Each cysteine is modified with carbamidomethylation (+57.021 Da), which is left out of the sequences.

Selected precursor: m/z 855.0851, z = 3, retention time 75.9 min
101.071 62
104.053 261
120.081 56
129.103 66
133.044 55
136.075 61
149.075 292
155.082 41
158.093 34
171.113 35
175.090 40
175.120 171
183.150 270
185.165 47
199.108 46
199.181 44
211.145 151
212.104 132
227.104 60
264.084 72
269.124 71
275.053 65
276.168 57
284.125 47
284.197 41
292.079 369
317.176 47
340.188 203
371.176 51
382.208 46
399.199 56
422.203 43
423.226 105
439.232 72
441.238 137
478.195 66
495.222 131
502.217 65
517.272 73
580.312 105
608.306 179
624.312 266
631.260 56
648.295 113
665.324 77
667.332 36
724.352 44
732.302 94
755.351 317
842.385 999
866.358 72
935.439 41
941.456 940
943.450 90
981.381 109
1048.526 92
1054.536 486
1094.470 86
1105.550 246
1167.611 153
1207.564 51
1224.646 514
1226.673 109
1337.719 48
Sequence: MCPIETPEGPNIGLIVSMANYTR
P(correct): 0.99
Could also be: none
Precursor error: +2.1 ppm; Share of listed intensity explained: 74%; Cleavages seen: 14 of 22; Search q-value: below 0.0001; Protein match: DNA-directed RNA polymerase subunit beta (rpoB, A0A0B7GX19); Residues: 525-547; Precursor neutral mass: 2562.233 Da
Peak assignments:
y(7) 842.385
y(8) 941.456
y(11) 1224.646
y(9) 1054.536
b(2) 292.079
y(6) 755.351
internal PI-CO 183.150
y(5) 624.312
immonium M 104.053
internal PIE 340.188
internal PEGPNI 608.306
y(1) 175.120
internal PI 211.145
internal PIET 441.238
internal PN 212.104
internal PEGPN 495.222
b(6) 732.302
b(10)-H2O 1094.470
y(3) 439.232
a(2) 264.084
internal GPN 269.124
b(4) 502.217
immonium Y 136.075
internal PE 227.104
y(2) 276.168
b(5) 631.260
immonium C(cam) 133.044
internal CPI 371.176
y(12) 1337.719
internal PEG 284.125
internal GPNI 382.208
internal TP 199.108
y(3)-NH3 422.203
internal GP 155.082
internal IGL 284.197
internal PIETPE 667.332
internal IG 171.113
y(1)-NH3 158.093

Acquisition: Recorded for this sample: material: cell pellet. Protease: trypsin. Instrument of acquisition: Q Exactive.